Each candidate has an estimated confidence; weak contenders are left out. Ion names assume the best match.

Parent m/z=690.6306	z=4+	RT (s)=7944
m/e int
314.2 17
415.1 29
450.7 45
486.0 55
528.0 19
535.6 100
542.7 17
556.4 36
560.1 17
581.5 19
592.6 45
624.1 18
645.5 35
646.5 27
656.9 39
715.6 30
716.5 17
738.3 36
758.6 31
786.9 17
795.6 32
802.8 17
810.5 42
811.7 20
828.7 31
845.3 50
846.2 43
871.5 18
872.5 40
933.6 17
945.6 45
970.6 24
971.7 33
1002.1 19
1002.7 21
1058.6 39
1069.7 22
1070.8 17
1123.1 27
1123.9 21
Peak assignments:
845.3,b17++
656.9,b14++
1058.6,b21++
738.3,b15++
645.5,y7
828.7,b9
758.6,y8
715.6,b8
415.1,b9++
970.6,b11
1069.7,b12
871.5,y9
716.5,b8 M+1
1070.8,b12 M+1
Peptide matches:
  VGAGAPVYLAAVLEYLTAEILELAGNAA [90%]
Precursor mass error: +5.1 ppm
Intensity explained: 34%
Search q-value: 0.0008
Termini: one end was not made by the enzyme

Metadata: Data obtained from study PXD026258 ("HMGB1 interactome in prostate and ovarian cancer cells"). The analysed material came from Homo sapiens. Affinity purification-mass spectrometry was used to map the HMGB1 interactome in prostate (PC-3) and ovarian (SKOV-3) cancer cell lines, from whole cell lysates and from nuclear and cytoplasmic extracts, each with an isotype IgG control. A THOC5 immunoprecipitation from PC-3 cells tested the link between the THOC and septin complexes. Conditions of this sample: material: cancer cells. The peptides result from digestion with trypsin. Tandem mass spectra were obtained on LTQ Orbitrap Velos by means of CID fragmentation. Fragment m/z values are accurate only to about 0.5.